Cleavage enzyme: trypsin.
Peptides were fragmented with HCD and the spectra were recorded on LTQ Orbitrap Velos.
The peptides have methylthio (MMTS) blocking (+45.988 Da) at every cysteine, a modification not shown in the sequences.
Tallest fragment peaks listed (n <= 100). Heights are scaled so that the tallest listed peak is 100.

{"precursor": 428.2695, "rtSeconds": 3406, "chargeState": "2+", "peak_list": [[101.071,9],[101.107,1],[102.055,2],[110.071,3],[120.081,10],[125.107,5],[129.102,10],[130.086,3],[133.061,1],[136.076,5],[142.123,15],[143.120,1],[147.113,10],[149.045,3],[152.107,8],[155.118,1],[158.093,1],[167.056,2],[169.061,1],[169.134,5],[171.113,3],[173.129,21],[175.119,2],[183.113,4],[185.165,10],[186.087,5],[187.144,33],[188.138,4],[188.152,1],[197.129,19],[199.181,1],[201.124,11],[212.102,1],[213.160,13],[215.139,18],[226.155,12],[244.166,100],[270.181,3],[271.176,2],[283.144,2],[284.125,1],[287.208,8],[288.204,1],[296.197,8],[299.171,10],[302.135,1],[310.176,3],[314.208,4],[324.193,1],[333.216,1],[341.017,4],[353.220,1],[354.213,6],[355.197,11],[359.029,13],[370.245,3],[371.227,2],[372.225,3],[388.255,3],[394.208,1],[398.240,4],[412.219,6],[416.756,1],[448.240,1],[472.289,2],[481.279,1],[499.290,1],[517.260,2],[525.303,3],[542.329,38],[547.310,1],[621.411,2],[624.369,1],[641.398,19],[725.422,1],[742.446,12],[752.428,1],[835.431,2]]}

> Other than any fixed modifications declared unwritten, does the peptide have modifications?
Nope.

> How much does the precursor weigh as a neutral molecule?
854.524 Da, obtained as 2 × (m/z − 1.00728).

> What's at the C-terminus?
Lysine (K)

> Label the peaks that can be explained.
147.113 -> y1 +K | 244.166 -> y2 +P | 641.398 -> y6 | 742.446 -> y7 +T | 215.139 -> b2 +LT | 129.102 -> y1-H2O | 130.086 -> y1-NH3 | 226.155 -> y2-H2O | 624.369 -> y6-NH3 | 725.422 -> y7-NH3 | 197.129 -> b2-H2O | 187.144 -> a2 | 299.171 -> int GQI | 398.240 -> int GQIV | 101.071 -> imm Q | 101.107 -> imm K

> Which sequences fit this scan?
{"LTGQIVPK": 0.95}

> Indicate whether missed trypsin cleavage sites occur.
The peptide contains none.